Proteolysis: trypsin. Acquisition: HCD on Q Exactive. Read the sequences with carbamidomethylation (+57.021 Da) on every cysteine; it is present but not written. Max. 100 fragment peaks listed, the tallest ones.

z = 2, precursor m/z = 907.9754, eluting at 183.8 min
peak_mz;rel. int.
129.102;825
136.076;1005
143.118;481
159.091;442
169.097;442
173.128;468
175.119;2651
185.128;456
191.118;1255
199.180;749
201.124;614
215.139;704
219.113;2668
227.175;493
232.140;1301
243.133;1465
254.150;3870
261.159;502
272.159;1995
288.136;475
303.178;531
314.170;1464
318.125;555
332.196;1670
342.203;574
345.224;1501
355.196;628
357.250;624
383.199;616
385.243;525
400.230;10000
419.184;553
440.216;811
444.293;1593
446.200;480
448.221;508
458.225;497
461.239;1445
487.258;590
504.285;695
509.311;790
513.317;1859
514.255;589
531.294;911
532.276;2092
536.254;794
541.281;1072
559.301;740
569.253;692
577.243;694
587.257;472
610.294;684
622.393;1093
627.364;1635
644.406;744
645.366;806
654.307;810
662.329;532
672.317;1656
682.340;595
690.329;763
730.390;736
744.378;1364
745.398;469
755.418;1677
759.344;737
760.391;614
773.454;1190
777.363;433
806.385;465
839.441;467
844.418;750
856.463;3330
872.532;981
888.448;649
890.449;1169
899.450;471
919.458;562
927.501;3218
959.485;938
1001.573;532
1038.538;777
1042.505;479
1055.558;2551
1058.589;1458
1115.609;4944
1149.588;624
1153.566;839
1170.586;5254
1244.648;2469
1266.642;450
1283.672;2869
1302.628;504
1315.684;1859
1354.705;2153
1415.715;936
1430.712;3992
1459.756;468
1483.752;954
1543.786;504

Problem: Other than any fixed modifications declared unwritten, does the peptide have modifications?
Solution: No, none to report.

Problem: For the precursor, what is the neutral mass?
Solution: In daltons, 1813.936, from (m/z − 1.00728) × 2.

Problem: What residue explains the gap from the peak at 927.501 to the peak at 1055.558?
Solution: For a gap of 128.057, the match is glutamine (Q), with residue mass 128.059.

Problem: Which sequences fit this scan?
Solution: AFLEALDQATQNLPQR
Certainty: almost certain

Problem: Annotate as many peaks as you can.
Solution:
  175.12 y1
  185.13 int AL
  191.12 a2
  215.14 int LE-CO
  219.11 b2
  243.13 int LE
  261.16 int FL
  303.18 y2
  314.17 int LEA
  332.20 b3
  383.20 y3-NH3
  400.23 y3
  461.24 b4
  504.29 a5
  513.32 y4
  532.28 b5
  645.37 b6
  755.42 y6
  760.39 b7
  839.44 y7-NH3
  856.46 y7
  888.45 b8
  927.50 y8
  959.49 b9
  1038.54 y9-NH3
  1055.56 y9
  1153.57 y10-NH3
  1170.59 y10
  1266.64 y11-NH3
  1283.67 y11
  1302.63 b12
  1354.71 y12
  1415.72 b13
  1483.75 y13
Apparently also in the isolation window: GTLIDAEGGEVETVVLGR (2+, m/z 907.98): y2 232.14, b3 272.16, y3 345.22, b4 385.24, y4 444.29, y6 644.41, y7 773.45, b11 1042.51, y10 1058.59, y11 1115.61, y12 1244.65, y13 1315.68, y14 1430.71, y15 1543.79